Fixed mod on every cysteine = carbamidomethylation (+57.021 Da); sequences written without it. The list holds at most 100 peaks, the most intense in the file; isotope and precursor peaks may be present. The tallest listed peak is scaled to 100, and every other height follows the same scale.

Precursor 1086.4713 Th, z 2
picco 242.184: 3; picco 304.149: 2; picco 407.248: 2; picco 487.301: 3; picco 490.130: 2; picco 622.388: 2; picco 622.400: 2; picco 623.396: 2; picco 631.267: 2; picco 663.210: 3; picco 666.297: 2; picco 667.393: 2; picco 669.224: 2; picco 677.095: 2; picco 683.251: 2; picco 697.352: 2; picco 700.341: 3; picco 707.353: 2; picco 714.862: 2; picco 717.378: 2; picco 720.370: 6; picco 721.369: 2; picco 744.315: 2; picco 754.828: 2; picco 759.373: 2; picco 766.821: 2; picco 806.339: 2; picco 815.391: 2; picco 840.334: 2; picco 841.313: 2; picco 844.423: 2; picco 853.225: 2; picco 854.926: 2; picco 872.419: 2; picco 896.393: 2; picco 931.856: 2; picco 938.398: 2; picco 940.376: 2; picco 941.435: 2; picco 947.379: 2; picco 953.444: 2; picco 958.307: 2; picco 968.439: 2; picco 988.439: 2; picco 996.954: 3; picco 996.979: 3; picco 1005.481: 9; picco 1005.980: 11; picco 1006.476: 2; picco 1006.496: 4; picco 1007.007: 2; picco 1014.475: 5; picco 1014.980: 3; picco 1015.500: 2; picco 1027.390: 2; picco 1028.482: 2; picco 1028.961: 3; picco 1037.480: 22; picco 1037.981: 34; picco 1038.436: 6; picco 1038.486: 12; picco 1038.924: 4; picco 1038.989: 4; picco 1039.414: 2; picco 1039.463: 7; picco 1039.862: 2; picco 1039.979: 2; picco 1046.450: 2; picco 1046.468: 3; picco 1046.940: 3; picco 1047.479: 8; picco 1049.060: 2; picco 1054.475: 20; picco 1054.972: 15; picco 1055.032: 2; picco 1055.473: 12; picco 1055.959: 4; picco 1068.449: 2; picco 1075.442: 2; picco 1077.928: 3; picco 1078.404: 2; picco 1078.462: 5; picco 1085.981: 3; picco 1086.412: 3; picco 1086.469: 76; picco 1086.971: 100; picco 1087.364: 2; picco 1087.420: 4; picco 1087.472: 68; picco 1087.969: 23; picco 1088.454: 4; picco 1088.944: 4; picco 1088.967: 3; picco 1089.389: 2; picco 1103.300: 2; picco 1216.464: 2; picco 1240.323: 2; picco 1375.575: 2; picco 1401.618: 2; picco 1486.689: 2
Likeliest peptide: RM[+15.9949]S[+79.9663]QENPSQATETELAQR
Conf.: 35%
Other possibilities: RM[+15.9949]SQENPS[+79.9663]QATETELAQR, 15%
Peak labels for the leading candidate:
1086.971  precursor^2 isotope
1086.469  precursor^2
1087.472  precursor^2 2nd isotope
1037.981  precursor-H3PO4^2 isotope
1087.969  precursor^2 3rd isotope
1037.480  precursor-H3PO4^2
1054.475  precursor-CH4SO^2
1054.972  precursor-CH4SO^2 isotope
1055.473  precursor-CH4SO^2 2nd isotope
1038.486  precursor-H3PO4^2 2nd isotope
1038.989  precursor-H3PO4^2 3rd isotope
487.301  y4
717.378  y6
304.149  b2
744.315  b6-H3PO4

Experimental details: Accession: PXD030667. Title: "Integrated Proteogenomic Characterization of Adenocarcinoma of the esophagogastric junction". The specimen is from Homo sapiens. Digest: trypsin. Mass spectrometer used: autoflex.